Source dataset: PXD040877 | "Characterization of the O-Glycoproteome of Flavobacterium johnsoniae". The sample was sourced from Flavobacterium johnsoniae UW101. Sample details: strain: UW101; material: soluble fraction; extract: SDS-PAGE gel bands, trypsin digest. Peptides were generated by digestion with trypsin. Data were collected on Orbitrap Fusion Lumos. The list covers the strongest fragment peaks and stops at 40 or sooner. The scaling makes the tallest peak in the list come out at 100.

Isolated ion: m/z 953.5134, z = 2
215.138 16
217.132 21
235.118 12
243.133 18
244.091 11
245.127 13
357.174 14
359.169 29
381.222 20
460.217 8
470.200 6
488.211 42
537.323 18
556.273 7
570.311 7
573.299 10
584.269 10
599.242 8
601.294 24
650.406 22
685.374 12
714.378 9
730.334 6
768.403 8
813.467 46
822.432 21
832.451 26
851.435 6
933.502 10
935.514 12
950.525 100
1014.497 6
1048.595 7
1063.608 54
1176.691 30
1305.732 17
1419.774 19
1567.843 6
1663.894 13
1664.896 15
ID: IEPFNELIHYIRPHK, probability 99%
Mods: none
Cleavages seen: 10 of 14
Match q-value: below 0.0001
Source protein: Histidine ammonia-lyase (Fjoh_2576, A5FGR0)
Position in protein: 255-269
Residues whose order the peaks leave open: I1-E2, P3-F4, P13-K15
Identified fragments:
* 215.138 = a2+
* 217.132 = int(PF-CO)
* 235.118 = int(PH)
* 243.133 = b2+
* 244.091 = int(NE)
* 245.127 = int(PF)
* 357.174 = int(NEL)
* 359.169 = int(PFN)
* 381.222 = y3+
* 488.211 = int(EPFN)
* 537.323 = y4+
* 570.311 = int(HYIR)
* 573.299 = a5+
* 584.269 = b5-NH3+
* 601.294 = b5+
* 650.406 = y5+
* 714.378 = int(PFNELI)
* 730.334 = b6+
* 813.467 = y6+
* 832.451 = y13++
* 933.502 = y7-NH3+
* 950.525 = y7+
* 1063.608 = y8+
* 1176.691 = y9+
* 1305.732 = y10+
* 1419.774 = y11+
* 1663.894 = y13+
* 1664.896 = y13+ M+1